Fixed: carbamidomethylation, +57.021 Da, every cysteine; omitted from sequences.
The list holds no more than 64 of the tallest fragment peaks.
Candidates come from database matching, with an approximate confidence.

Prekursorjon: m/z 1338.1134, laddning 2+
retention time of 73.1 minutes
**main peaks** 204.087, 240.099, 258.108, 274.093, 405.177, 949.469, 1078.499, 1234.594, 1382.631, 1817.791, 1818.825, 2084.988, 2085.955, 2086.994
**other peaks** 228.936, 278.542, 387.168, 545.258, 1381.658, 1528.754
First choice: EQFWPAVCEFFGVEATGEESSIR (good)
Modified residues: only the fixed ones | Formula: C120H171N29O39S | Monoisotopic mass: 2674.2010 Da | Precursor mass error: +4.2 ppm | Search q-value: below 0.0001 | Species: Mus musculus | Measured neutral mass: 2674.212 Da | Stretches of unproven order: E1-Q2, P5-V7, C8-E9, G12-V13, A15-R23
Peak identities: {"2084.99": "y19", "258.11": "b2", "1234.59": "y12", "405.18": "b3", "1078.50": "y10", "240.10": "b2-H2O", "1817.79": "y16", "949.47": "y9", "1381.66": "y13", "1528.75": "y14", "387.17": "b3-H2O"}

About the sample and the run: This sample is of Mus musculus origin. Sample details: strain: GAN-KP gastric cancer cells; material: extracellular vesicles from conditioned medium. Digestion was done with trypsin. MS instrument: Q Exactive.